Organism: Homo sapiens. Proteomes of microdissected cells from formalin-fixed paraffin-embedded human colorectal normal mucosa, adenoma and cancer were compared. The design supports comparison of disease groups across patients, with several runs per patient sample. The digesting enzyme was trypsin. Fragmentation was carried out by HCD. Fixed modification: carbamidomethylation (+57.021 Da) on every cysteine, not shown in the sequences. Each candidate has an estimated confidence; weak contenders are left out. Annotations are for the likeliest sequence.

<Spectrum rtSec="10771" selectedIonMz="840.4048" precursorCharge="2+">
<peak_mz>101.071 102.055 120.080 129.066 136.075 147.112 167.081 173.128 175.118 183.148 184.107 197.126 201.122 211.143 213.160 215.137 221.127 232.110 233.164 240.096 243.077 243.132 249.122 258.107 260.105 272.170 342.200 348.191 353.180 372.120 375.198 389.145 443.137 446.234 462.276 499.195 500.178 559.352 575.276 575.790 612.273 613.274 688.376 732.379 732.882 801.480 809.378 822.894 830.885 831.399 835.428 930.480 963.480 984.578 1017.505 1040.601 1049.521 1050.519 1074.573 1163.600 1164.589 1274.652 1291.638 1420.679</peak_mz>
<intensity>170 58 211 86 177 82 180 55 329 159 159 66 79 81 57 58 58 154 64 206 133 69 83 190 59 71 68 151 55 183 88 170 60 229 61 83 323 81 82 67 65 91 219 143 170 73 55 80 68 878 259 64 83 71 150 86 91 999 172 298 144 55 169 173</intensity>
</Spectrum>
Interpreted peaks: 1050.519 y9, 831.399 parent-H2O++, 175.118 y1, 500.178 b4-NH3, 1163.600 y10, 835.428 y7, 446.234 y4, 120.080 imm F, 240.096 int. EQ-H2O, 258.107 int. EQ, 372.120 b3-NH3, 1420.679 y12, 101.071 a1, 389.145 b3, 1291.638 y11, 232.110 a2, 243.077 b2-NH3, 375.198 y3, 499.195 b4-H2O, 963.480 y8, 575.276 y5, 201.122 int. IS, 243.132 int. LQ[Deamidated], 612.273 b5-H2O, 260.105 b2, 102.055 imm E, 215.137 int. LQ[Deamidated]-CO, 173.128 int. IS-CO, 1274.652 y11-NH3
Likeliest peptide: QMEQISQFLQ[Deamidated]AAER (prob. 0.99)
PTMs: deamidation on Q10 | Error: -2.0 ppm | Explained intensity: 63% | Protein match: Transgelin-2 (TAGLN2, P37802)